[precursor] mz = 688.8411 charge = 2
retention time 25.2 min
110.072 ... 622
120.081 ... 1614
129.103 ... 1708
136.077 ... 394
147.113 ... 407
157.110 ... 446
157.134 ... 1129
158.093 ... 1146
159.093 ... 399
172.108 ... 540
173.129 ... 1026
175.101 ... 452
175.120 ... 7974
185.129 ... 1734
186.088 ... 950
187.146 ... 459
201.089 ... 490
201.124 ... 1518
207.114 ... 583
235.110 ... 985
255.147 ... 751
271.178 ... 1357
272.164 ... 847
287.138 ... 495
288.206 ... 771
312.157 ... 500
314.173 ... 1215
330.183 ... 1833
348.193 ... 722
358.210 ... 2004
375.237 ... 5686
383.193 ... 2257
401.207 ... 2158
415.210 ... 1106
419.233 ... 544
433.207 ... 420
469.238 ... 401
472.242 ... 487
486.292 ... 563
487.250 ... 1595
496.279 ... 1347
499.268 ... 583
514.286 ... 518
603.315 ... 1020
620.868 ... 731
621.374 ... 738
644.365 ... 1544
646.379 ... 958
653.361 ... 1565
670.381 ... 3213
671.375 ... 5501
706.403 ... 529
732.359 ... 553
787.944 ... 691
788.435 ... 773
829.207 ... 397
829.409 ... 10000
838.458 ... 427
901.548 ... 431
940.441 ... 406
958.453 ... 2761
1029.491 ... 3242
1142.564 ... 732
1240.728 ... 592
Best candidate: FSLAEPEGIEER, high, 99%
Theoretical neutral mass: 1375.6620 Da
Precursor mass error: +4.1 ppm
Backbone bonds with an ion: 8 of 11
Observed mass: 1375.668 Da
Residues the ladder does not order: F1-S2, G8-I9
Labelled peaks: [(175.12, "y1"), (433.21, "y3"), (603.32, "y5"), (732.36, "y6"), (829.41, "y7"), (415.21, "y7 2+"), (958.45, "y8"), (1029.49, "y9"), (1142.56, "y10"), (235.11, "b2"), (348.19, "b3"), (419.23, "b4"), (157.11, "y1-H2O"), (158.09, "y1-NH3"), (287.14, "y2-NH3"), (940.44, "y8-H2O"), (330.18, "b3-H2O"), (207.11, "a2"), (157.13, "int LA-CO"), (173.13, "int SL-CO"), (185.13, "int LA"), (201.09, "int AE"), (201.12, "int SL"), (272.16, "int SLA"), (314.17, "int LAE"), (401.21, "int SLAE"), (120.08, "imm(F)")]

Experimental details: Species: Acididesulfobacillus acetoxydans. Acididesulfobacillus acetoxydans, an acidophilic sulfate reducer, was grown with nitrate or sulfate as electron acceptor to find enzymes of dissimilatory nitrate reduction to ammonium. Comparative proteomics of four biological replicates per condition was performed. Proteins were cut into peptides with trypsin. Measured on Orbitrap Exploris 480 (HCD).